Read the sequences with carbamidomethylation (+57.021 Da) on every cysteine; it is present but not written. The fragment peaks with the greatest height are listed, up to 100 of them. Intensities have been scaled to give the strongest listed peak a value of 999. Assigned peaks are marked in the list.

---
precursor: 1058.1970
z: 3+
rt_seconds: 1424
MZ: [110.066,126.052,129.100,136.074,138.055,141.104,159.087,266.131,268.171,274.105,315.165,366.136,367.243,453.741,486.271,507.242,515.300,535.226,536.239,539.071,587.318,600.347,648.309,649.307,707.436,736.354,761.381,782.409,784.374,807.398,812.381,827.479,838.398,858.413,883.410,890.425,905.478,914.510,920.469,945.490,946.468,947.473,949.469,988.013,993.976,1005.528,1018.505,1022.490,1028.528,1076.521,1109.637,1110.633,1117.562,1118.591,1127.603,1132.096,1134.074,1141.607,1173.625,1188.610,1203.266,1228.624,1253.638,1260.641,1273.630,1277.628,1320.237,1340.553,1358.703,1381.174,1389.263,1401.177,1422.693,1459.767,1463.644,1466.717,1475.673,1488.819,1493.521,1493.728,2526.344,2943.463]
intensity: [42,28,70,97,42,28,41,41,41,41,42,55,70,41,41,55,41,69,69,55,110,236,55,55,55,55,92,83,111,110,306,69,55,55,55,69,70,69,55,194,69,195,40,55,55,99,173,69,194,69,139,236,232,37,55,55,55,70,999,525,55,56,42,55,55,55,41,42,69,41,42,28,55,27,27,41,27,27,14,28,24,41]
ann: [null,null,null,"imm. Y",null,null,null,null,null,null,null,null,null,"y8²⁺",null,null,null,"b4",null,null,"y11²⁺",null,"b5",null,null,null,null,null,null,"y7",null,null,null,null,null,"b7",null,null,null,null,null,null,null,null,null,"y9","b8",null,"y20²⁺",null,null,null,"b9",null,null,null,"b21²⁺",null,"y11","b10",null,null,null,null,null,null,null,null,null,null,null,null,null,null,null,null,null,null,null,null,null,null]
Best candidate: AYYHLLEQVAPKGDEEGVPAVVIDM(+15.99)SGLR
Conf.: highly likely, 90%
Mods: oxidation on M25
Formula: C141H222N36O45S
Theoretical neutral mass: 3171.5911 Da
Bond coverage: 10 of 28
Protein match: Plastin-2 (LCP1, P13796)
Protein's organism: Homo sapiens

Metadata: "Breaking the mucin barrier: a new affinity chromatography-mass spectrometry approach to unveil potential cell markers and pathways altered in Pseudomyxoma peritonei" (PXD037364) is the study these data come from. The study's record names Homo sapiens and Trypanosoma cruzi cruzi. Cleavage enzyme: trypsin. Which instrument? TripleTOF 6600.